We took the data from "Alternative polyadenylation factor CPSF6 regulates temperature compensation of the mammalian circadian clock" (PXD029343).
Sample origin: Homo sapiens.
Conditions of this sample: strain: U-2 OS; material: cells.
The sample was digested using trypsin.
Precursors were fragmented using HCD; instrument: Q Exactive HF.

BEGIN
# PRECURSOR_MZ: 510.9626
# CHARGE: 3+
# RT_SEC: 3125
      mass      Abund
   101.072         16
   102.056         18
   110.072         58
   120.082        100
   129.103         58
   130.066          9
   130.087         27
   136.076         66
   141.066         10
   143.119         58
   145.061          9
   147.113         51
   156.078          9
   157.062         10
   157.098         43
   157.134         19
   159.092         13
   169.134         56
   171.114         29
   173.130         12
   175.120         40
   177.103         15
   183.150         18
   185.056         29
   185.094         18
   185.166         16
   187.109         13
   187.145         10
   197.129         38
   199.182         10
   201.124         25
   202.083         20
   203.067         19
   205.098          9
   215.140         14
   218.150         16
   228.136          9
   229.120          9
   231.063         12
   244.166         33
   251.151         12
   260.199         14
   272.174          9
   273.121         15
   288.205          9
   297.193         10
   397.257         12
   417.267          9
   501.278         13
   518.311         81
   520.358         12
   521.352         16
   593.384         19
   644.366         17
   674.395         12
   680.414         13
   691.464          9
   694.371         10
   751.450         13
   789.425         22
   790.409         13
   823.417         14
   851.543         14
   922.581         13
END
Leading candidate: SPPVLGSAAASPVHLK (0.90)
Theoretical neutral mass: 1529.8566 Da
Intensity explained: 24%
Bonds covered: 7 of 15
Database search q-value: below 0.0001
From protein: B-cell CLL/lymphoma 9 protein (BCL9, O00512)
What each peak is: 147.113 [y1] | 260.199 [y2] | 397.257 [y3] | 593.384 [y5] | 297.193 [y5++] | 680.414 [y6] | 751.450 [y7] | 185.094 [b2] | 129.103 [y1-H2O] | 130.087 [y1-NH3] | 157.098 [a2] | 110.072 [imm H]